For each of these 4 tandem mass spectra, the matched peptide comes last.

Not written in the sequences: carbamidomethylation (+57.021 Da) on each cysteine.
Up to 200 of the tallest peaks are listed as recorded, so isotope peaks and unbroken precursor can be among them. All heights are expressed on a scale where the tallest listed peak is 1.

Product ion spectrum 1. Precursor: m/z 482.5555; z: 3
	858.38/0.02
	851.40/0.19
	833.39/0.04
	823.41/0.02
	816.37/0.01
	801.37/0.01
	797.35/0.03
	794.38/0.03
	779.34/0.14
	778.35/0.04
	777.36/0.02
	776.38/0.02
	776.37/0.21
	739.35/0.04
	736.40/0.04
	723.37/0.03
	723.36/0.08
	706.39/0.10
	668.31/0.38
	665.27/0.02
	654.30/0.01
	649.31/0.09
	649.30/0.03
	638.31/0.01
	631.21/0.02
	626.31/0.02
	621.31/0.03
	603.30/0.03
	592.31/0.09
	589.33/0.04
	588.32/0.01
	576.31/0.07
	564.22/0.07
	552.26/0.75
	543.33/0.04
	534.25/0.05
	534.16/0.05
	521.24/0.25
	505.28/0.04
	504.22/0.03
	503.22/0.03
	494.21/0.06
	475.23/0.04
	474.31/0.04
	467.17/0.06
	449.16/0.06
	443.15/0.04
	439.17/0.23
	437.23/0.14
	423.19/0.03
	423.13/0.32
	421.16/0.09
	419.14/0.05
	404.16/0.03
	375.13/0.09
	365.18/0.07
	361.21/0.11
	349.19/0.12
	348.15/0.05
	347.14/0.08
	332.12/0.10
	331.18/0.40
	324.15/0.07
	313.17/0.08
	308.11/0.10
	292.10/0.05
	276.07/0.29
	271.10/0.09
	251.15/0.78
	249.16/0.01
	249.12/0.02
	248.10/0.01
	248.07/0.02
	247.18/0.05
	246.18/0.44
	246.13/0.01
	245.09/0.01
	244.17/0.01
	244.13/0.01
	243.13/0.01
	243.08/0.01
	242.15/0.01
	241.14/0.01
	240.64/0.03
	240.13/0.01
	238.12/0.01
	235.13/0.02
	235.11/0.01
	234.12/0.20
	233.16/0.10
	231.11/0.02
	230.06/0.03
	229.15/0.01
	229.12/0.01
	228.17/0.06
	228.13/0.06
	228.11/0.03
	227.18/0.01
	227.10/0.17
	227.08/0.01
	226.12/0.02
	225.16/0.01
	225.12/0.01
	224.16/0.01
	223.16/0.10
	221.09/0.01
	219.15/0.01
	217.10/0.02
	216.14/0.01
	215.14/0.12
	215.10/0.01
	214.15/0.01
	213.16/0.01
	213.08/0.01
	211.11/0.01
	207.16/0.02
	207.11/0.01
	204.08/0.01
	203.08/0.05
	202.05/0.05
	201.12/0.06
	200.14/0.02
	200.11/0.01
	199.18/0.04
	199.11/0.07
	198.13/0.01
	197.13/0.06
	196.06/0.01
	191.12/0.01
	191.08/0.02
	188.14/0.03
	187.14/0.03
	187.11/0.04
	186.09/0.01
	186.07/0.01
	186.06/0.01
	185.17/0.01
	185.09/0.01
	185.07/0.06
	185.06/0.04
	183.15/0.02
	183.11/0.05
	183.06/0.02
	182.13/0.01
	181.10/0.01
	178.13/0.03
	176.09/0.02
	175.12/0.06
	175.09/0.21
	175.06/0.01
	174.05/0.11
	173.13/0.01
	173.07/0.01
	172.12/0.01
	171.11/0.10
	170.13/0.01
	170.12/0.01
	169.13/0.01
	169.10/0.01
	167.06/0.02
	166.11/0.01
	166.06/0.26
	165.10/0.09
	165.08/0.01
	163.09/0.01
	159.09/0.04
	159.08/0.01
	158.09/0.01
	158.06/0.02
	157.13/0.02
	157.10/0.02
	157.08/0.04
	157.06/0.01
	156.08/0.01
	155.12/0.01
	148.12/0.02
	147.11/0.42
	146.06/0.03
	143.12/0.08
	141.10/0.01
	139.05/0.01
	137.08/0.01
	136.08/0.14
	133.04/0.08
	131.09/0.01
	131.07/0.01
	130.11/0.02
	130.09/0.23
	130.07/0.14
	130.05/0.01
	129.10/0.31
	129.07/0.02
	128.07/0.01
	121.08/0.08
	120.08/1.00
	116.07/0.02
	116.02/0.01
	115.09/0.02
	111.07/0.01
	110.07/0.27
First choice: IHWDPEFCDVK, 99%
Modifications: only the fixed ones
Assigned peaks: H immonium = 110.07; H immonium M+1 = 111.07; F immonium = 120.08; F immonium M+1 = 121.08; y1-18 = 129.10; y1-17 = 130.09; y1-17 M+1 = 131.09; C(cam) immonium = 133.04; y1 = 147.11; y1 M+1 = 148.12; W immonium = 159.09; internal-DP-28 = 185.09; internal-DV-28 = 187.11; internal-PE-28 = 199.11; internal-PE-28 M+1 = 200.11; internal-DP = 213.08; internal-DV = 215.10; a2 = 223.16; a2 M+1 = 224.16; internal-PE = 227.10; y2-18 = 228.17; y2-17 = 229.15; y2 = 246.18; y2 M+1 = 247.18; internal-CD-28 = 248.07; b2 = 251.15; internal-CD = 276.07; internal-FC = 308.11; internal-HW = 324.15; y3 = 361.21; internal-CDV = 375.13; internal-FCD = 423.13; b3 = 437.23; internal-HWD = 439.17; y4-18 = 503.22; y4-17 = 504.22; y4 = 521.24; b4-18 = 534.25; b4 = 552.26; a5 = 621.31; b5 = 649.31; y5 = 668.31; b6 = 778.35; y6-18 = 779.34; y6 = 797.35

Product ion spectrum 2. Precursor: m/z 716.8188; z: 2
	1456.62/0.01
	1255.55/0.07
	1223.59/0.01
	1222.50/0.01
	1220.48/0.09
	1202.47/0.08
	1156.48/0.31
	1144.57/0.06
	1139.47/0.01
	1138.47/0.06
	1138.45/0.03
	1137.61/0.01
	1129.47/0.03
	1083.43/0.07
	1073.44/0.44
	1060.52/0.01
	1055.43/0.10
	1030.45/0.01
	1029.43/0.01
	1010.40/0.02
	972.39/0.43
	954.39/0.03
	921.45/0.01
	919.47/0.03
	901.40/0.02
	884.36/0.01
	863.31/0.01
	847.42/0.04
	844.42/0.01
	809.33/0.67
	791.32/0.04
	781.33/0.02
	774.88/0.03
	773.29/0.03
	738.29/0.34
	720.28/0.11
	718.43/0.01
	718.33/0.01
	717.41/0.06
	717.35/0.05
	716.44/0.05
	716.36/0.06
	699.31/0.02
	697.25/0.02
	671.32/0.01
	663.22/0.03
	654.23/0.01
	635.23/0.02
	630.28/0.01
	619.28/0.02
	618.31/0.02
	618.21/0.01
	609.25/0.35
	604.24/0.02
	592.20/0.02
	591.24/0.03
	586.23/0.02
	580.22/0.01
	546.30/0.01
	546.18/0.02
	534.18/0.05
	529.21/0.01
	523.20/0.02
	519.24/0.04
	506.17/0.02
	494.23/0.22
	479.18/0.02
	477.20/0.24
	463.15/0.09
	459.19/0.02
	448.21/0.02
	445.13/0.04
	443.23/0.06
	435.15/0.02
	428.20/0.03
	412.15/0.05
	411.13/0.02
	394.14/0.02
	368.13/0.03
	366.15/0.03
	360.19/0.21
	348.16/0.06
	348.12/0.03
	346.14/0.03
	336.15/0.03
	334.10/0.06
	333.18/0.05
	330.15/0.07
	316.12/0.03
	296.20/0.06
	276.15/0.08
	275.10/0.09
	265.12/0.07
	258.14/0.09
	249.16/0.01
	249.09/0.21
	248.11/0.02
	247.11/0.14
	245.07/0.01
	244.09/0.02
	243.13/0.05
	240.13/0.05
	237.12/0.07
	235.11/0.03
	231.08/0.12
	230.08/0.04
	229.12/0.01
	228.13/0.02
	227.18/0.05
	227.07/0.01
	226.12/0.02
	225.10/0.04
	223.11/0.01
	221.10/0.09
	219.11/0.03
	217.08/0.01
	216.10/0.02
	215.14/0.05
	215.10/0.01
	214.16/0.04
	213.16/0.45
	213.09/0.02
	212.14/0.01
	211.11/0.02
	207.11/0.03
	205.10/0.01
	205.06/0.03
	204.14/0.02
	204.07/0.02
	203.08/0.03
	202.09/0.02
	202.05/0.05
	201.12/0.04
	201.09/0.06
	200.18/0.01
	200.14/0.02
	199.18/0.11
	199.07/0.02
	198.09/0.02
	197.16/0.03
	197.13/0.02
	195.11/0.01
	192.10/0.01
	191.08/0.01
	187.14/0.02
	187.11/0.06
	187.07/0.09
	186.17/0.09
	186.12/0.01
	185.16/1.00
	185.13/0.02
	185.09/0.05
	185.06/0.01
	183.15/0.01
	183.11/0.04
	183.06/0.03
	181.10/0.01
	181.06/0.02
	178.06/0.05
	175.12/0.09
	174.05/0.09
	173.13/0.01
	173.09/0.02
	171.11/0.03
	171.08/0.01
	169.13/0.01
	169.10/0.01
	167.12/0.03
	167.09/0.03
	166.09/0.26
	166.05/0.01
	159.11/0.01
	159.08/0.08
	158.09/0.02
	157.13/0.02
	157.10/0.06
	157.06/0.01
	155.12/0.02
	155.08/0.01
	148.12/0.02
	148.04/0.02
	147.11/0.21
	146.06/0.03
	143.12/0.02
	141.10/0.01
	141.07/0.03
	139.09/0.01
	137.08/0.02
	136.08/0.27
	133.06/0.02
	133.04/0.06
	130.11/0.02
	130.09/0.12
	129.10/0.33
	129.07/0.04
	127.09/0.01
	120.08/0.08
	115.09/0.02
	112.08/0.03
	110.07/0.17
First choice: IVM[Oxidation]TYAEDW[Dioxidation]EK, 90%
Modifications: oxidation on M3 and dioxidation on W9
From protein: Isoleucine--tRNA ligase, cytoplasmic (LOC118274277, A0A2H1W1Y2)
Assigned peaks: y1-18 = 129.10; y1-17 = 130.09; y1-18 M+1 = 130.11; Y immonium = 136.08; Y immonium M+1 = 137.08; y1 = 147.11; y1 M+1 = 148.12; internal-AE-28 = 173.09; a2 = 185.16; a2 M+1 = 186.17; internal-AE = 201.09; internal-YA-28 = 207.11; b2 = 213.16; b2 M+1 = 214.16; internal-ED-28 = 217.08; internal-M[Oxidation]T-28 = 221.10; internal-ED-18 = 227.07; internal-M[Oxidation]T-18 = 231.08; internal-YA = 235.11; internal-TY-28 = 237.12; internal-ED = 245.07; internal-VM[Oxidation] = 247.11; internal-VM[Oxidation] M+1 = 248.11; internal-M[Oxidation]T = 249.09; y2-18 = 258.14; internal-TY = 265.12; y2 = 276.15; b3-64 = 296.20; internal-AED = 316.12; internal-VM[Oxidation]T-18 = 330.15; internal-DW[Dioxidation] = 334.10; internal-TYA = 336.15; internal-W[Dioxidation]E = 348.12; internal-VM[Oxidation]T = 348.16; b3 = 360.19; internal-M[Oxidation]TY-18 = 394.14; internal-M[Oxidation]TY = 412.15; b4-18 = 443.23; internal-EDW[Dioxidation]-18 = 445.13; internal-EDW[Dioxidation] = 463.15; y3-17 = 477.20; y3 = 494.23; internal-AEDW[Dioxidation] = 534.18; y4-18 = 591.24; y4 = 609.25; y5-18 = 720.28; y5 = 738.29; y6-18 = 791.32; y6 = 809.33; y7-18 = 954.39; y7 = 972.39; y8-18 = 1055.43; y8 = 1073.44; y9-64 = 1156.48; y9-18 = 1202.47; y9 = 1220.48; y10-64 = 1255.55

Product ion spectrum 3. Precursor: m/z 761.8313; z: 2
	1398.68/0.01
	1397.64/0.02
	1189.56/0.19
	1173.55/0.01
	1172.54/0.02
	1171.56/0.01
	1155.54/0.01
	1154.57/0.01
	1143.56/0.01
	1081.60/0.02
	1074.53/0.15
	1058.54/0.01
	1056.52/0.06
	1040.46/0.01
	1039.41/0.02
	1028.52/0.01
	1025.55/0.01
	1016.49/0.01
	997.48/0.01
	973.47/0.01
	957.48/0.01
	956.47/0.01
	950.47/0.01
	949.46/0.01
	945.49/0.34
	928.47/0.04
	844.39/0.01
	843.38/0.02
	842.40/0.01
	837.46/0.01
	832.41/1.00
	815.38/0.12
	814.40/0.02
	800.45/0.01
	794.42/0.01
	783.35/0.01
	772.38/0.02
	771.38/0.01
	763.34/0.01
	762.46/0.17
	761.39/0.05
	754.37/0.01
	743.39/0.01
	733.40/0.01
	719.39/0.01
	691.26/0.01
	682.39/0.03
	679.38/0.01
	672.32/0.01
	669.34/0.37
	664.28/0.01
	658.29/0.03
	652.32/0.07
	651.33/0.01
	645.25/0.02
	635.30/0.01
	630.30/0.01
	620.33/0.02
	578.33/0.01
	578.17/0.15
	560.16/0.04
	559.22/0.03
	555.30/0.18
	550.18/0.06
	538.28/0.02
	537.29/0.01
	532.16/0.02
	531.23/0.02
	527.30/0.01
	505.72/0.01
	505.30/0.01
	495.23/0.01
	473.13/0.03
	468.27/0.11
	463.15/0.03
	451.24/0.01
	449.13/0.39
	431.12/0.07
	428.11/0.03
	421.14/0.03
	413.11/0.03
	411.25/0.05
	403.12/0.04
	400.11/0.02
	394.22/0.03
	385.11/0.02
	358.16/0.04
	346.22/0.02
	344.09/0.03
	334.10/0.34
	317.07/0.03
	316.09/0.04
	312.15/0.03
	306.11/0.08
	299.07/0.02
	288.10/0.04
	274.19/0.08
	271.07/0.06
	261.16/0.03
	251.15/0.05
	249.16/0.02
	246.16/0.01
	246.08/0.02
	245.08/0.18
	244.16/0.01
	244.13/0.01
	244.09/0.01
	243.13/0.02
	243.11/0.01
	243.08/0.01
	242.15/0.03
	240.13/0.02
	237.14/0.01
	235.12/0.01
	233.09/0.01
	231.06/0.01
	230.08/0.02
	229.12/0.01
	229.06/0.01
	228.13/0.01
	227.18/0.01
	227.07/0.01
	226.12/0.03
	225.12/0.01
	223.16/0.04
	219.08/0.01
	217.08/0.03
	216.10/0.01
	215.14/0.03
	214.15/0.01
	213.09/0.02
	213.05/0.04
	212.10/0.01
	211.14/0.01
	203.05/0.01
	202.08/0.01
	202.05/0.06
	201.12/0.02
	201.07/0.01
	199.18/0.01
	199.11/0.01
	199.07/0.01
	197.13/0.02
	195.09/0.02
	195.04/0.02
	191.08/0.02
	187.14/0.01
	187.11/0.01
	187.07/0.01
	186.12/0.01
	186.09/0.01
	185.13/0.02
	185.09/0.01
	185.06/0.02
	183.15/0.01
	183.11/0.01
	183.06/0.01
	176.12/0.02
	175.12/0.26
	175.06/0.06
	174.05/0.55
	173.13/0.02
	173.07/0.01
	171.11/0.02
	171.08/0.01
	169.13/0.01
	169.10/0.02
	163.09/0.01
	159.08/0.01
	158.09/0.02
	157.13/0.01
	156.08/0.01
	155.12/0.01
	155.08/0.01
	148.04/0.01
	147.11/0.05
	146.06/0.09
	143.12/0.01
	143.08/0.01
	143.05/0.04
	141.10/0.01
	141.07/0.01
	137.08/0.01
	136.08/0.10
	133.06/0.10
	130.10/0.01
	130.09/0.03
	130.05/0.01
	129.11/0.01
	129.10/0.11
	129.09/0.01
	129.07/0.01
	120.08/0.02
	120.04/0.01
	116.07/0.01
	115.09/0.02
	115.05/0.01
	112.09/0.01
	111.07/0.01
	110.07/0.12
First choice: DW[Dioxidation]DEIYNSGHVR, 90%
Modifications: dioxidation on W2
Assigned peaks: H immonium = 110.07; H immonium M+1 = 111.07; R-17 immonium = 112.09; R immonium = 129.11; Y immonium = 136.08; Y immonium M+1 = 137.08; y1-17 = 158.09; y1 = 175.12; y1 M+1 = 176.12; internal-GH = 195.09; internal-NS = 202.08; internal-DE-28 = 217.08; internal-DE-18 = 227.07; internal-HV = 237.14; internal-DE = 245.08; internal-DE M+1 = 246.08; y2 = 274.19; a2 = 306.11; b2-18 = 316.09; b2 = 334.10; internal-DEI = 358.16; y3-17 = 394.22; y3 = 411.25; a3 = 421.14; b3-18 = 431.12; b3 = 449.13; y4-17 = 451.24; internal-W[Dioxidation]DE = 463.15; y4 = 468.27; y5-18 = 537.29; y5-17 = 538.28; a4 = 550.18; y5 = 555.30; b4-18 = 560.16; b4 = 578.17; y6-18 = 651.33; y6-17 = 652.32; y6 = 669.34; b5 = 691.26; y7-18 = 814.40; y7-17 = 815.38; y7 = 832.41; y8-17 = 928.47; y8 = 945.49; y9-18 = 1056.52; y9 = 1074.53; y10-18 = 1171.56; y10-17 = 1172.54; y10-17 M+1 = 1173.55; y10 = 1189.56

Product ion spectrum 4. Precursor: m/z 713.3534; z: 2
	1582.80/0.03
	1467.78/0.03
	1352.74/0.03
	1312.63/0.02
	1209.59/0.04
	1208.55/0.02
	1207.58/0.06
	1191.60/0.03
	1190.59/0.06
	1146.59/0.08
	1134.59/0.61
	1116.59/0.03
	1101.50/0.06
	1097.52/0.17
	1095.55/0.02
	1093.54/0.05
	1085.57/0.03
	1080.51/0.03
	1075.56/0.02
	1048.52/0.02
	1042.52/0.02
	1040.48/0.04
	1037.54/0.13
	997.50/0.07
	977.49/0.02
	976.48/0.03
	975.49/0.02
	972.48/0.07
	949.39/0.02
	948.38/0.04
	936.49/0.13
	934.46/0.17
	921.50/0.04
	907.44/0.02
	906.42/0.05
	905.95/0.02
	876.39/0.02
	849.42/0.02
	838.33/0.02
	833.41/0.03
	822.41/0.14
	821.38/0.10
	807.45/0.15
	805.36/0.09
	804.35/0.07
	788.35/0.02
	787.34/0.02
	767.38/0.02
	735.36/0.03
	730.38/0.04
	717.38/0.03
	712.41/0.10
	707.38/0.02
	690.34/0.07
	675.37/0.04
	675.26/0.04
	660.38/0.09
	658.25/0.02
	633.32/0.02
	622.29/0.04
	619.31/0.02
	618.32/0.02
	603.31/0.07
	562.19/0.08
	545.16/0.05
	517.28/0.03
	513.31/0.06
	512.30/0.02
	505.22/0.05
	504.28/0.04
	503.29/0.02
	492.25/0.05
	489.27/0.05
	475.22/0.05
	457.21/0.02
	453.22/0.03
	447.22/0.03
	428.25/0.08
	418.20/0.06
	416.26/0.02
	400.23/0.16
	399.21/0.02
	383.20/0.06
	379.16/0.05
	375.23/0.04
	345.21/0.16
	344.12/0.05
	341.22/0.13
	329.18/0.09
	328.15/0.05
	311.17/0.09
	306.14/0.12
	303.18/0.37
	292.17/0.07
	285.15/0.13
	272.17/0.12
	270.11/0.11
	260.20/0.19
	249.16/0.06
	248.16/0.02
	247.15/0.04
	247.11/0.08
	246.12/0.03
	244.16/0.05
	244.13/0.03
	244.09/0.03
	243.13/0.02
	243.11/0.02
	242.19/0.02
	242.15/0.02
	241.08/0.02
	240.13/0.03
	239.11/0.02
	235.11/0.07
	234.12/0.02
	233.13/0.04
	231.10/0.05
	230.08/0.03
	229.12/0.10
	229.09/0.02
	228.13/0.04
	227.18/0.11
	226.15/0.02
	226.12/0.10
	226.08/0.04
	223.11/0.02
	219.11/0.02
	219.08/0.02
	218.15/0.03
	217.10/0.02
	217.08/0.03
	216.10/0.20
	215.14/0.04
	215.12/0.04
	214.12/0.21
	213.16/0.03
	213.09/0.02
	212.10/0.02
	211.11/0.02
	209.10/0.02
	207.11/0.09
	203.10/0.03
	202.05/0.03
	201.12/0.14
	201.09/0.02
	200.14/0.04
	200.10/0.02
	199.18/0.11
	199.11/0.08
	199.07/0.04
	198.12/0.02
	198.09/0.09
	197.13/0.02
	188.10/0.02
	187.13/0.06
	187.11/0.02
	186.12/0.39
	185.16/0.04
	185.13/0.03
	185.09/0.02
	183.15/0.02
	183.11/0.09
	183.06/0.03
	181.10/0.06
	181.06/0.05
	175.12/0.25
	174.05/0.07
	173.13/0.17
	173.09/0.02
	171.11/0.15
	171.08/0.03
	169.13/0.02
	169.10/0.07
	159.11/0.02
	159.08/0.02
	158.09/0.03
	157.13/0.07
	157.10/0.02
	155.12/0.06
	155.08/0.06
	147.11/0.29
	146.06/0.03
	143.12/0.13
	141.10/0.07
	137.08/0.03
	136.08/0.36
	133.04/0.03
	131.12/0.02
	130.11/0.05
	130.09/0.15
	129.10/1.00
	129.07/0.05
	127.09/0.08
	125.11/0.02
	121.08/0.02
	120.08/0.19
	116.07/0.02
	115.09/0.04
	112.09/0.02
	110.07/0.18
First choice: LSQYLW[Dioxidation]NNDIK, 90%
Modifications: dioxidation on W6
Assigned peaks: y1-18 = 129.10; y1-17 = 130.09; y1-18 M+1 = 130.11; Y immonium = 136.08; Y immonium M+1 = 137.08; y1 = 147.11; a2 = 173.13; b2-18 = 183.11; b2 = 201.12; y2-18 = 242.19; y2 = 260.20; b3-18 = 311.17; b3 = 329.18; internal-NND = 344.12; y3 = 375.23; internal-SQY = 379.16; internal-NNDI = 457.21; b4-17 = 475.22; y4 = 489.27; b4 = 492.25; internal-W[Dioxidation]NND = 562.19; y5 = 603.31; y6-17 = 804.35; y6 = 821.38; y7 = 934.46; y8 = 1097.52; y9-18 = 1207.58; y9-17 = 1208.55

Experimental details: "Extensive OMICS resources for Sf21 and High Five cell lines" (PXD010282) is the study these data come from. Species listed for the study: Spodoptera frugiperda and Trichoplusia ni. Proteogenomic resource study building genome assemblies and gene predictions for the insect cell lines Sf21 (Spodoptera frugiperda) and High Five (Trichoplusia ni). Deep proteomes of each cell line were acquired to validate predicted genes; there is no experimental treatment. The enzyme used for digestion was trypsin. Fragment m/z values are singly charged equivalents where a charge could be assigned, and as recorded otherwise.